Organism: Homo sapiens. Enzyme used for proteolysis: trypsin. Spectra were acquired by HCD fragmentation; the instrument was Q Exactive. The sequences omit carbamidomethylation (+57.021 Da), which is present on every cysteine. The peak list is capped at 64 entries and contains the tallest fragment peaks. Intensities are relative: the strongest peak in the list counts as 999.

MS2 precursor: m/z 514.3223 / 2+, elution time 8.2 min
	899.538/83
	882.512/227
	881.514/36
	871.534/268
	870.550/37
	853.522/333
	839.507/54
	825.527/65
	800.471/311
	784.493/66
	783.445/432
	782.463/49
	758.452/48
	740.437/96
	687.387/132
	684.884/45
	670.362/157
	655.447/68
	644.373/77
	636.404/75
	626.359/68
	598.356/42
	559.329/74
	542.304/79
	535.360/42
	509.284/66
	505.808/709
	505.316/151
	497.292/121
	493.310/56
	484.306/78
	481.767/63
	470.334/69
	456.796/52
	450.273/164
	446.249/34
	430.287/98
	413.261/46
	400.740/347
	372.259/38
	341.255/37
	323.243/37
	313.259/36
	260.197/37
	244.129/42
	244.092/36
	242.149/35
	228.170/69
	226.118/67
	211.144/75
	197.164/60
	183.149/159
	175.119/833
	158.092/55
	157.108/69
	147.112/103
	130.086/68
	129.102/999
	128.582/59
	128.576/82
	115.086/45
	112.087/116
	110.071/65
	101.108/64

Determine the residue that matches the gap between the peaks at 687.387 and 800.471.
A residue mass of 113.084, that of leucine or isoleucine (L/I), matches the observed gap of 113.084.

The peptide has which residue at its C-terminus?
R, arginine.

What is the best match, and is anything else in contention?
1. KVLQEVRR (99%)

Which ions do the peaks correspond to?
- y1, 175.119
- parent-NH3 2+, 505.808
- y6-NH3, 783.445
- y6 2+, 400.740
- b7, 853.522
- y6, 800.471
- y7-NH3, 882.512
- y7 2+, 450.273
- y5-NH3, 670.362
- parent-H2O 2+, 505.316
- y5, 687.387
- imm. R-NH3, 112.087
- y3, 430.287
- y7, 899.538
- y4-NH3, 542.304
- b2-NH3, 211.144
- y4, 559.329
- y1-H2O, 157.108
- b2, 228.170
- a7, 825.527
- a1, 101.108
- y1-NH3, 158.092
- y6-H2O, 782.463
- y3-NH3, 413.261
- b5, 598.356
- b3-H2O, 323.243
- b3, 341.255
- a3, 313.259
- internal-LQ, 242.149